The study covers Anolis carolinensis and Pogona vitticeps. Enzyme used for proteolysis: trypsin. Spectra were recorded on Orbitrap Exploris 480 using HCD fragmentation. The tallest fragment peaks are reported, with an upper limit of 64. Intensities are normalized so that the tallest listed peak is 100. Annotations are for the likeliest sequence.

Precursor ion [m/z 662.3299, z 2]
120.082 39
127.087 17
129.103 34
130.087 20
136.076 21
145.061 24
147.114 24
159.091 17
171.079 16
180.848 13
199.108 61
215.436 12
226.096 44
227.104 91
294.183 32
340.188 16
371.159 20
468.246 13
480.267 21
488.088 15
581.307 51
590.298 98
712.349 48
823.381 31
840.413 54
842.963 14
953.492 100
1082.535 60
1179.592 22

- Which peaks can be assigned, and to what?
  953.49 (y7); 590.30 (y9++); 227.10 (internal PE); 199.11 (internal PE-CO); 1082.54 (y8); 840.41 (y6); 581.31 (y4); 712.35 (y5); 120.08 (F immonium); 129.10 (y1-H2O); 294.18 (y2); 823.38 (y6-NH3); 145.06 (b2); 147.11 (y1); 1179.59 (y9); 480.27 (y3); 130.09 (y1-NH3); 371.16 (b4); 159.09 (W immonium); 340.19 (internal PEI); 468.25 (y7-H2O++)

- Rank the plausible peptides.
  GSPEIQMTWFK, almost certain, 99%

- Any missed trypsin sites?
  The peptide contains none.

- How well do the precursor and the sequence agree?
  Compared with the calculated m/z (662.3237), the error amounts to +9.3 ppm.

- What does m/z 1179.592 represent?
  m/z 1179.592 corresponds to y9, i.e. the last 9 residues (PEIQMTWFK), charge 1+.